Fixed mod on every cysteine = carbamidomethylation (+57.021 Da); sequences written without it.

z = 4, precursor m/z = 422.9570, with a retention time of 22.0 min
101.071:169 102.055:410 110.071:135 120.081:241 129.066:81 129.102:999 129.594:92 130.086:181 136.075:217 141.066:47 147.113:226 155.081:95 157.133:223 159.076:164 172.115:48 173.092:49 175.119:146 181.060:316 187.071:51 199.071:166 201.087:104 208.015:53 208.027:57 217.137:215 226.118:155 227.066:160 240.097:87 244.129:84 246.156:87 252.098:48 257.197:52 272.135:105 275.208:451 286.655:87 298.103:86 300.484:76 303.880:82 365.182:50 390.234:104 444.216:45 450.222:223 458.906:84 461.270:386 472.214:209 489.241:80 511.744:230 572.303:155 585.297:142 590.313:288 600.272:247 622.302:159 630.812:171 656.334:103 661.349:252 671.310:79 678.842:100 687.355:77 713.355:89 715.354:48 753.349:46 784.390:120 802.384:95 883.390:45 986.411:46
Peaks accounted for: Imm-Q (101.071), a1 (102.055), y1-H2O (129.102), y2-NH3 2+ (129.594), y1-NH3 (130.086), y1 (147.113), b2-H2O (227.066), y2-H2O (257.197), y2 (275.208), y5-H2O 2+ (286.655), b3-H2O (298.103), y3 (390.234), y4 (461.270), int DRAE (472.214), y5-H2O (572.303), y5 (590.313), y11-NH3 2+ (622.302), y11 2+ (630.812), y6 (661.349), y12-NH3 2+ (678.842), y12 2+ (687.355), b7-H2O (753.349)
Sequences that fit: {"EN(deam)AIDRAEQAEADKK": "50%", "EN(deam)ALDRAEQAEADKK": "50%"}
Measured neutral mass: 1687.799 Da

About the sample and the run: The sample was taken from Homo sapiens. Sample details: material: right atrium biopsy; clinical group: mitral valve regurgitation; fraction: 4. Protein digestion was performed with trypsin. Fragmentation: HCD; instrument: Q Exactive.